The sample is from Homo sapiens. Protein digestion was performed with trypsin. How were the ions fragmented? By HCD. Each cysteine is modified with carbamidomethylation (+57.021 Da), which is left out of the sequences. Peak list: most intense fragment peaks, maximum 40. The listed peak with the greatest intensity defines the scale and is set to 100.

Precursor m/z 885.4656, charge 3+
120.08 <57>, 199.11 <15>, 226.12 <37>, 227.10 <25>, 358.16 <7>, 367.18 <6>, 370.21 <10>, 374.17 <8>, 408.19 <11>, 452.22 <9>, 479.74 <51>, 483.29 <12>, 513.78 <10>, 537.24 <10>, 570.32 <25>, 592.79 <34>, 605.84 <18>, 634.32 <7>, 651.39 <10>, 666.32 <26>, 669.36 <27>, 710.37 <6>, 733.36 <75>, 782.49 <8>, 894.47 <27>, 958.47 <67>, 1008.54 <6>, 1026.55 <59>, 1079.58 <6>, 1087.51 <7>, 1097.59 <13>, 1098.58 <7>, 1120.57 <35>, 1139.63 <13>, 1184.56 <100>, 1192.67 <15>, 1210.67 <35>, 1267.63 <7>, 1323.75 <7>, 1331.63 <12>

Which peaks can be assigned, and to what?
120.08 imm F; 199.11 int(PE-28); 226.12 int(PQ); 227.10 int(PE); 358.16 int(LED); 367.18 y6^2+; 370.21 b4; 374.17 int(FPE); 408.19 y3; 452.22 int(PEPQ); 479.74 y8^2+; 483.29 b5; 537.24 y4; 570.32 b6; 592.79 y10^2+; 634.32 y11-64^2+; 651.39 b7-18; 666.32 y11^2+; 669.36 y6-64; 733.36 y6; 782.49 b8; 894.47 y8-64; 958.47 y8; 1008.54 b10-18; 1026.55 b10; 1087.51 y9; 1120.57 y10-64; 1139.63 b11; 1184.56 y10; 1192.67 b12-18; 1210.67 b12; 1267.63 y11-64; 1323.75 b13; 1331.63 y11

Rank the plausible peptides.
IGAQLSVLEDLALFPEPQPVENM(+15.99)K (near certain)

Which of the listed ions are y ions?
y3, y4, y6, y8, y9, y10 and y11.

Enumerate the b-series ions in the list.
b4, b5, b6, b8, b10, b11, b12 and b13.

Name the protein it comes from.
Semaphorin-4F (SEMA4F, O95754), residues 468 to 491.